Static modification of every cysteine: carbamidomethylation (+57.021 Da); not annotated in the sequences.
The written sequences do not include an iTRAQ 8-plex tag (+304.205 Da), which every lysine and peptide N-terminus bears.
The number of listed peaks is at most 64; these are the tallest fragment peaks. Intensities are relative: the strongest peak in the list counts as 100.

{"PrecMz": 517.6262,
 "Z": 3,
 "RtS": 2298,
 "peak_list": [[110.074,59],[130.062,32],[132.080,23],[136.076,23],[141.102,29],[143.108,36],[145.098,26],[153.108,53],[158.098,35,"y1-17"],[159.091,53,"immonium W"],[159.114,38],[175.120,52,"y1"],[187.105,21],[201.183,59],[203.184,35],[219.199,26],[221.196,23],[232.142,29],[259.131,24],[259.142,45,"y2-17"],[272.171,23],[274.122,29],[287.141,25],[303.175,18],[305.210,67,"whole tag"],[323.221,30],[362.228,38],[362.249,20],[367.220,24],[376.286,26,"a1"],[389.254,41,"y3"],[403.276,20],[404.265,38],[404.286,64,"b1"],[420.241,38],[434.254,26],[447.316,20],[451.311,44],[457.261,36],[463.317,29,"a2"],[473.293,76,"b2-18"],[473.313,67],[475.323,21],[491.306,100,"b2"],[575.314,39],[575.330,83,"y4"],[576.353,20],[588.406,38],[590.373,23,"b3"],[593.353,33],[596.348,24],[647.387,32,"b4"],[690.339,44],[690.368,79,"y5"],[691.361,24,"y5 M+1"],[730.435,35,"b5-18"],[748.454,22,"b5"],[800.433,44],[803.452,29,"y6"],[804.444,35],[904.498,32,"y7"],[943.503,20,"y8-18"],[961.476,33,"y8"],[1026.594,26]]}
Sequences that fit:
* VSVGTLDWITR [0.99]
Calculated mass: 1549.8771 Da
Error: -13.1 ppm
Explained intensity: 42%
Stretches of unproven order: I9-T10

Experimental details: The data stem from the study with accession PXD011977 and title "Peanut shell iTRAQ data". Origin (species): Arachis hypogaea. Proteomic identification and quantitation of peanut shells under different treatment conditions. Samples were iTRAQ-labelled, pooled into two multiplexed sets, and each set was separated into high-pH reversed-phase fractions analysed by LC-MS/MS. Sample conditions: run type: fraction series; material: shell; extract: high-pH reversed-phase peptide fraction; itraq channels: mixed treatment conditions. Protease for the digest: trypsin. The mass spectrometer was TripleTOF 5600.